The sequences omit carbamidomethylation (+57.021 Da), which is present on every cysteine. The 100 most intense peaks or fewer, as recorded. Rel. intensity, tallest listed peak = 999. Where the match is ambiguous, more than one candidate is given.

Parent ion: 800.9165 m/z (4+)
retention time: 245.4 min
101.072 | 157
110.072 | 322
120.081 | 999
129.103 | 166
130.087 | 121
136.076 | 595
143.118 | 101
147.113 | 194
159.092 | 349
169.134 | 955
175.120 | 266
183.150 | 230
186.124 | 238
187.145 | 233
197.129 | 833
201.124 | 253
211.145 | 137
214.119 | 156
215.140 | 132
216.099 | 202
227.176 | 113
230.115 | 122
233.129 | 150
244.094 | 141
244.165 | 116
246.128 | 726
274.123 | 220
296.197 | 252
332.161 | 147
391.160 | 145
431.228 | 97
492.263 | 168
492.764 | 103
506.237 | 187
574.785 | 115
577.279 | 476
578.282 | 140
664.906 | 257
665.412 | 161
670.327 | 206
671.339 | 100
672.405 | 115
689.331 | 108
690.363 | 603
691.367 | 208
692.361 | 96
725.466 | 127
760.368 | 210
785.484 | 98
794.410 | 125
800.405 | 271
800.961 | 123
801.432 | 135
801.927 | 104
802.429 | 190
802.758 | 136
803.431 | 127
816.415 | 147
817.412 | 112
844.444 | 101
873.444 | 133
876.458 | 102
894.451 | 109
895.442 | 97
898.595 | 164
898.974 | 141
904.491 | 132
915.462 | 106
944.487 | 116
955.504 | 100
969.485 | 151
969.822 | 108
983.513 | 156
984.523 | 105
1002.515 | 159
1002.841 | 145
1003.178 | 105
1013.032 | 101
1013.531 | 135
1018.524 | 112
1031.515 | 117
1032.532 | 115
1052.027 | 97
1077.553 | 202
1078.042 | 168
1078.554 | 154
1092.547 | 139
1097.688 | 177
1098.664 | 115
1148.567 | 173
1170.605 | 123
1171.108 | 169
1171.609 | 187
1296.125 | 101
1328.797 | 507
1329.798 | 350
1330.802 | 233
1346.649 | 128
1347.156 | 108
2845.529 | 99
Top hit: PVVTLTSYWEDISHRLDAVNTLLAMAER, probability 0.90
Mods: none | Elemental formula: C142H226N38O44S | Monoisotopic mass: 3199.6336 Da | Mass error: +1.0 ppm | Bonds covered: 13 of 27 | Protein: Myoferlin (MYOF, Q9NZM1) | Protein positions: 639-666 | Species: Homo sapiens | Stretches of unproven order: P1-V2, T4-Y8, S13-V19, T21-L22, M25-E27
Fragment matches: 175.120: y1, 506.237: y4, 577.279: y5, 690.363: y6, 904.491: y8, 1018.524: y9, 898.974: y16++, 955.504: y17++, 1013.032: y18++, 1077.553: y19++, 1170.605: y20++, 197.129: b2, 296.197: b3, 169.134: a2, 274.123: internal AMA, 110.072: imm H, 136.076: imm Y, 159.092: imm W, 578.282: y5 13C, 691.367: y6 13C, 1013.531: y18++ 13C, 1171.108: y20++ 13C, 1171.609: y20++ 13C2

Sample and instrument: The analysed material came from Homo sapiens. Conditions of this sample: material: cells; extract: HLA class I bound peptides (immunoprecipitation); fraction: SCX fraction 3. Fragmentation was done with HCD.